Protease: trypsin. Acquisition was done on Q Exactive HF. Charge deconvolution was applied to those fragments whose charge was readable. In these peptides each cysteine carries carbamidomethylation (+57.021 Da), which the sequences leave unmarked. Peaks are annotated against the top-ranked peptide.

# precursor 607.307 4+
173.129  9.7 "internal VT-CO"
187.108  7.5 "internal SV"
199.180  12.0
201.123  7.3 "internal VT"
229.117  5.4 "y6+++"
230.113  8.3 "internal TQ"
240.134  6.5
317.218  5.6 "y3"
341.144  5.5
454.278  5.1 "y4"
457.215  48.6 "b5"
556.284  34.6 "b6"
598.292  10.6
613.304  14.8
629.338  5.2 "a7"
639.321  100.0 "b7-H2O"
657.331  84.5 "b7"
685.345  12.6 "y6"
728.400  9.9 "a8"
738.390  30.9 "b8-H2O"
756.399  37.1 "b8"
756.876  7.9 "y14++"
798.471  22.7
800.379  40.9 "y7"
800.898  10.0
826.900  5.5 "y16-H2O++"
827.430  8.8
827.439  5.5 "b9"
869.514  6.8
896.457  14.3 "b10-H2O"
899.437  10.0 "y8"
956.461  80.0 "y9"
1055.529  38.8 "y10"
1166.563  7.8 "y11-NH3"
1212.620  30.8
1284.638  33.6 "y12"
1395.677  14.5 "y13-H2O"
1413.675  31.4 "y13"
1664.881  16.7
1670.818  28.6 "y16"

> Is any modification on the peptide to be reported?
No reportable modification.

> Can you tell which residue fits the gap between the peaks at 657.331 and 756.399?
The gap comes to 99.068. The residue that fits is valine (V), residue mass 99.068.

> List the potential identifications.
RGGADVTVASVETQVGVDACHGIK
Confidence: confident

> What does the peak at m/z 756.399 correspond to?
Assignment for m/z 756.399: b8, i.e. the first 8 residues (RGGADVTV), charge 1+.

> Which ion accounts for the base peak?
The peak at m/z 639.321 is the ion b7-H2O, which here means the first 7 residues (RGGADVT), charge 1+ after loss of water.